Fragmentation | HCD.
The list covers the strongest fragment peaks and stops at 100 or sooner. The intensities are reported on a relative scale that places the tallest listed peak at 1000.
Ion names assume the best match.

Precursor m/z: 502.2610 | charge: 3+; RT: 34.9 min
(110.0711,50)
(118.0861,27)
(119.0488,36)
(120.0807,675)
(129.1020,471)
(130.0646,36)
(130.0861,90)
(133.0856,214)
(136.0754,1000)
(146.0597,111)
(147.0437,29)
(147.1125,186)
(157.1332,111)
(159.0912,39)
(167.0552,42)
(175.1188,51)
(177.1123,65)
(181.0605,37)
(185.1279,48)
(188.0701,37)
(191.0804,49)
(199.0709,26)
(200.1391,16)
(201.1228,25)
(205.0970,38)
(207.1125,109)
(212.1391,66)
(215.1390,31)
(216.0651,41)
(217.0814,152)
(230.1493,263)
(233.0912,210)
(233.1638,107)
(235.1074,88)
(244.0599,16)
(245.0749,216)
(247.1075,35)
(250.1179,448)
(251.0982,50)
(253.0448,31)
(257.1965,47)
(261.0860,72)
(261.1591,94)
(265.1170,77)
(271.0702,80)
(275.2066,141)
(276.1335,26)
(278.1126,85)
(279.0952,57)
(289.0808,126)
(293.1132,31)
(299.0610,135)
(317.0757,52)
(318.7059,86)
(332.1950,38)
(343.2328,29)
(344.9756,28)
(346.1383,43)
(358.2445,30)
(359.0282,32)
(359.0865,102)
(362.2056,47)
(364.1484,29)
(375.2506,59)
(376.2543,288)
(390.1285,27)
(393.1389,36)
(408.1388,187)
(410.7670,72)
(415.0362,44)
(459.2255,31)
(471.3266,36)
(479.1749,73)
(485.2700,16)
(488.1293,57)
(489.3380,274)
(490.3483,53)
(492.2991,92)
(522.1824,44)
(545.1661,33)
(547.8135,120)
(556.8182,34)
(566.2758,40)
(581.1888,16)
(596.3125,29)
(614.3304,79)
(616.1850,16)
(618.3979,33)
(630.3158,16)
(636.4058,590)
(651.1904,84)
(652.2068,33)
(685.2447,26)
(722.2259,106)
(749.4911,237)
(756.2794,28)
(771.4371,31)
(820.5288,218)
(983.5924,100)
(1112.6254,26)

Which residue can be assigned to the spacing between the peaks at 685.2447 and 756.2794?
Gap of 71.0347 observed, consistent with residue mass 71.0371 for alanine (A).

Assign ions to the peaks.
imm(Y) 136.0754, imm(F) 120.0807, y5 636.4058, y1-H2O 129.1020, a2 250.1179, y3 376.2543, y4 489.3380, int(TK) 230.1493, y6 749.4911, y7 820.5288, int(DE) 245.0749, int(YDE) 408.1388, y1 147.1125, int(DE-CO) 217.0814, y2 275.2066, y9-H2O²⁺ 547.8135, int(AI-CO) 157.1332, int(YA-CO) 207.1125, int(IF-CO) 233.1638, y8 983.5924, int(IF) 261.1591, y8²⁺ 492.2991, y1-NH3 130.0861, int(YA) 235.1074, y5²⁺ 318.7059, b2 278.1126, y10²⁺ 614.3304, int(EY-CO) 265.1170, int(DEYA) 479.1749, b2-NH3 261.0860, y7²⁺ 410.7670, int(TK-H2O) 212.1391, y6²⁺ 375.2506, int(YD) 279.0952, int(AI) 185.1279, int(FLT) 362.2056, y2-H2O 257.1965, b4 522.1824, int(EYA-H2O) 346.1383, int(AIF) 332.1950, b3 393.1389, y4-H2O 471.3266, y9²⁺ 556.8182, y5-H2O 618.3979, int(LT) 215.1390, int(EY) 293.1132, y3-H2O 358.2445, int(EYA) 364.1484, int(LTK) 343.2328, b6 756.2794, int(YDE-H2O) 390.1285, y9 1112.6254, b5 685.2447

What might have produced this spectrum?
NYDEYAIFLTKK
How sure: 99%

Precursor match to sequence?
The mass error is +0.1 ppm, as the calculated m/z is 502.2609.

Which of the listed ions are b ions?
b2, b3, b4, b5 and b6.

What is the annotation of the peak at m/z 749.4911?
The ion observed at m/z 749.4911 is y6. It represents the last 6 residues (IFLTKK), charge 1+.